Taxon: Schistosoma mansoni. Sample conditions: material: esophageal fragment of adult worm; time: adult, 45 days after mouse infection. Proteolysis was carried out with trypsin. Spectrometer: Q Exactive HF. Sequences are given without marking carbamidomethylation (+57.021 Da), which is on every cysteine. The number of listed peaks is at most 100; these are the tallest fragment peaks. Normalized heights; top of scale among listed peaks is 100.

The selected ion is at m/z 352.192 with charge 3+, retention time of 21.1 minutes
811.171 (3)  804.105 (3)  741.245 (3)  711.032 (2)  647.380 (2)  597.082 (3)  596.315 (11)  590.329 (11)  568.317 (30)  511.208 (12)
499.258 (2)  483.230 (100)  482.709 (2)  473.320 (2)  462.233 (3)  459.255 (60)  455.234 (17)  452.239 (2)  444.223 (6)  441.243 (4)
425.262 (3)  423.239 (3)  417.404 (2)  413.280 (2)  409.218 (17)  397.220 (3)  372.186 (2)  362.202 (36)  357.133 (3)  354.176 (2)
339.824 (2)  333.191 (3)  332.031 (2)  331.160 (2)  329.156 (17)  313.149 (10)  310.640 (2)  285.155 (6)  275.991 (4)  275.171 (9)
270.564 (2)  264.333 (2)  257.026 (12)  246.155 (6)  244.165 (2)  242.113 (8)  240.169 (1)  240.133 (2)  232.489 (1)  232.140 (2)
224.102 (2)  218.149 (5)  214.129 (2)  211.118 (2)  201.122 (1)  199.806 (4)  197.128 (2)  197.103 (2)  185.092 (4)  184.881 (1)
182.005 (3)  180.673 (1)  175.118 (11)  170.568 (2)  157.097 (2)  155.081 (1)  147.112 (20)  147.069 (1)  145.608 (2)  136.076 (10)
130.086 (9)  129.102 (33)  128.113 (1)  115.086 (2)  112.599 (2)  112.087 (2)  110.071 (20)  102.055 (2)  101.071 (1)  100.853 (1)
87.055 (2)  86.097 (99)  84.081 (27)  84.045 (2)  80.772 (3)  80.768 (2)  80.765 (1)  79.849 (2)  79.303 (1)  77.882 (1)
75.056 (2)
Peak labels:
147.112 y1
218.149 y2
275.171 y3
362.202 y4
459.255 y5
214.129 b2
329.156 b3
483.230 b5
596.315 b6
129.102 y1-H2O
130.086 y1-NH3
201.122 y2-NH3
441.243 y5-H2O
197.103 b2-NH3
455.234 a5
568.317 a6
155.081 int PG
157.097 int PS-CO
185.092 int PS
224.102 int PSG-H2O
242.113 int PSG
313.149 int PSGA
84.081 K-NH3 immonium
86.097 L/I immonium
112.087 R-NH3 immonium
Rank 1: GRDPGIPSGAK
How sure: firm, 99%
Formula: C44H75N15O15
Share of listed intensity explained: 69%
Cleavages seen: 8 of 10
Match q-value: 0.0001
Protein: peptidylprolyl isomerase (A0A3Q0KES4)
Protein's organism: Schistosoma mansoni
Residues the ladder does not order: G1-R2, P4-G5